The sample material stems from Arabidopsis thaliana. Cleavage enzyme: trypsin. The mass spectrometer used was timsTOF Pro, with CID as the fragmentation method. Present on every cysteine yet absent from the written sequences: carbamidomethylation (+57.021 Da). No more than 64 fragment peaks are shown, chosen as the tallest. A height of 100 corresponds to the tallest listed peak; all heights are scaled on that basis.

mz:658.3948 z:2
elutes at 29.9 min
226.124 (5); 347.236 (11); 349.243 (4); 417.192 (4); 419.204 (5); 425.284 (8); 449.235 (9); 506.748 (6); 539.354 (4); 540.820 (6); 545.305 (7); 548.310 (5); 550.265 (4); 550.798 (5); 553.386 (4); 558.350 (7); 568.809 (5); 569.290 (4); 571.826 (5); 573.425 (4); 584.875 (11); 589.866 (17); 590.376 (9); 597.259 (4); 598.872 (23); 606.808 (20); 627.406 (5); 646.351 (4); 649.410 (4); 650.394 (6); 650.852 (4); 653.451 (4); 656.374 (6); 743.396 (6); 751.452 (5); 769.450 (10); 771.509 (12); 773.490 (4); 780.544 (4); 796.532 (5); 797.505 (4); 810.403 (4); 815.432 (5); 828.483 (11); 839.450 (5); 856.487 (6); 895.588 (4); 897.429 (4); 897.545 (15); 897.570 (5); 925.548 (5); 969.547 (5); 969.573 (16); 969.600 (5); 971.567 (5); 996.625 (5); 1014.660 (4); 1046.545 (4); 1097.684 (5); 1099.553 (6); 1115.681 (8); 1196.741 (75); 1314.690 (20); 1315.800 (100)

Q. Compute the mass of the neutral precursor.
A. 1314.775 Da [(m/z − 1.00728) × 2].

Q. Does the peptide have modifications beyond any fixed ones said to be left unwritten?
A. Nope.

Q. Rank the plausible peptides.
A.
- TVTDKPTLIKVT: firm

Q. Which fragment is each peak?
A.
  347.236 y3
  771.509 y7
  1115.681 y10
  558.350 y10^2
  545.305 b5
  743.396 b7
  856.487 b8
  969.573 b9
  1097.684 b10
  1196.741 b11
  598.872 b11^2
  996.625 y9-H2O
  839.450 b8-NH3
  540.820 b10-NH3^2
  589.866 b11-H2O^2
  1315.800 p
  425.284 int PTLI

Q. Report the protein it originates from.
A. Transketolase-1, chloroplastic (TKL-1, Q8RWV0), residues 312 to 323 (other genes whose proteins hold it: 1).